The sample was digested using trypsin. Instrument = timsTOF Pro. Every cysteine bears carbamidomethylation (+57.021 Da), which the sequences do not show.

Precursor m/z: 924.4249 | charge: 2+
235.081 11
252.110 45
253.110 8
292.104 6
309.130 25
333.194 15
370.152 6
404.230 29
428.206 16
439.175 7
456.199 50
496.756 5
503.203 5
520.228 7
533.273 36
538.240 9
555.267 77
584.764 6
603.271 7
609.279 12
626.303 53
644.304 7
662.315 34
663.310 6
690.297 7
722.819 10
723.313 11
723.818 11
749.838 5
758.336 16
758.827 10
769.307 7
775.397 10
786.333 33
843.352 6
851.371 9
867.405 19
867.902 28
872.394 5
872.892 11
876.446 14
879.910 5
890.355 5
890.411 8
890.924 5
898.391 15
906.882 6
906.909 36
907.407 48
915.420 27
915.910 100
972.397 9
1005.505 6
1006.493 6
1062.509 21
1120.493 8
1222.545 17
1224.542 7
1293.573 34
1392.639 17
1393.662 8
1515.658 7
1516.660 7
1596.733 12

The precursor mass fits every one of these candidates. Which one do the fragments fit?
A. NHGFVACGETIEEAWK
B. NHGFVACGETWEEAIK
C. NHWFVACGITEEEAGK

NHGFVACGETIEEAWK, labeled A. Ion types: b and y; matched: 25 for A, 18 for B and 7 for C.

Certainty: 99%
Assigned peaks: b2-NH3 = 235.081 | b2 = 252.110 | b3-NH3 = 292.104 | b3 = 309.130 | y2 = 333.194 | y3 = 404.230 | a4 = 428.206 | b4-NH3 = 439.175 | b4 = 456.199 | y4 = 533.273 | b5-NH3 = 538.240 | b5 = 555.267 | b11-H2O(2+) = 584.764 | y10-NH3(2+) = 603.271 | b6-NH3 = 609.279 | b6 = 626.303 | y5-H2O = 644.304 | y5 = 662.315 | b13(2+) = 722.819 | b14(2+) = 758.336 | b7-NH3 = 769.307 | y6 = 775.397 | b7 = 786.333 | b8 = 843.352 | b15(2+) = 851.371 | y15(2+) = 867.405 | y15(2+) isotope = 867.902 | y7 = 876.446 | p-H2O(2+) = 915.420 | p-NH3(2+) = 915.910 | b9 = 972.397 | y8 = 1005.505 | y9 = 1062.509 | y10 = 1222.545 | y11 = 1293.573 | y12 = 1392.639 | b14 = 1515.658 | b14 isotope = 1516.660 | y14 = 1596.733